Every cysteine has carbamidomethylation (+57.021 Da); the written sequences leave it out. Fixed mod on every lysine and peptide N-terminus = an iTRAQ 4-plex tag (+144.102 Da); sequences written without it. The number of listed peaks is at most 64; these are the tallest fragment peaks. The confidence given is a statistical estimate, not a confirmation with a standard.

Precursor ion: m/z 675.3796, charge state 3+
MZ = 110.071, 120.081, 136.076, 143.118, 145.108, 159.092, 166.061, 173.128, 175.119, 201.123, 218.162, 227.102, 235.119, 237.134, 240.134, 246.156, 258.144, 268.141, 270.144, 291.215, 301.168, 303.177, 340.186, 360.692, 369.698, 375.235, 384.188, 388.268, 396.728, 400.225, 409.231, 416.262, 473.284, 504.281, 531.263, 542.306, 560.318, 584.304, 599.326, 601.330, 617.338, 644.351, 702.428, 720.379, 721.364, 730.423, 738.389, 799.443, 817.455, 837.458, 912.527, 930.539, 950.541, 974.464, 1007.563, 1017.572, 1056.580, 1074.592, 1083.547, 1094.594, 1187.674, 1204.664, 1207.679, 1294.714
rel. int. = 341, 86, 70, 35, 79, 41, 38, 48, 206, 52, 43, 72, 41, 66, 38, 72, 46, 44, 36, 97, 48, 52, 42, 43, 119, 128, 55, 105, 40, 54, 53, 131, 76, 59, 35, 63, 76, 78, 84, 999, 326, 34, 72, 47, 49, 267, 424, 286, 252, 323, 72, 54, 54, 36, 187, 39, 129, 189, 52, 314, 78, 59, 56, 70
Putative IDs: {"TGIGSGLSLSGIVHPELSR": "very high"}
Modified residues: only the fixed ones
Molecular formula: C85[13C]3H150N25[15N]O28
Explained intensity: 88%
Backbone bonds with an ion: 17 of 18
Protein match: Very long-chain specific acyl-CoA dehydrogenase, mitochondrial (Acadvl, P50544)
Residues: 514-532
Stretches of unproven order: L17-S18
Annotation:
y_1	175.12
y_3	375.24
y_4	504.28
y_5	601.33
y_5++	301.17
y_6	738.39
y_6++	369.70
y_7	837.46
y_8	950.54
y_9	1007.56
y_10	1094.59
y_11	1207.68
y_12	1294.71
b_1	246.16
b_2	303.18
b_3	416.26
b_4	473.28
b_5	560.32
b_6	617.34
b_7	730.42
b_8	817.46
b_9	930.54
b_10	1017.57
b_11	1074.59
b_12	1187.67
y_5-NH3	584.30
y_6-H2O	720.38
y_6-NH3	721.36
y_6-H2O++	360.69
b_5-H2O	542.31
b_6-H2O	599.33
b_8-H2O	799.44
b_9-H2O	912.53
b_11-H2O	1056.58
a_1	218.16
a_3	388.27
a_7	702.43
internal LS-CO	173.13
internal LS	201.12
internal PE	227.10
internal HP	235.12
internal VH	237.13
internal IGS-H2O	240.13
internal IGS	258.14
internal PEL	340.19
Imm-H	110.07
tag ion	145.11

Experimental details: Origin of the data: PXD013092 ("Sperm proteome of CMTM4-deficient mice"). Sample organism: Mus musculus. The sample: material: sperm; itraq mix: Cmtm4 knockout and wild type. The proteins were cleaved with trypsin. The instrument was Q Exactive.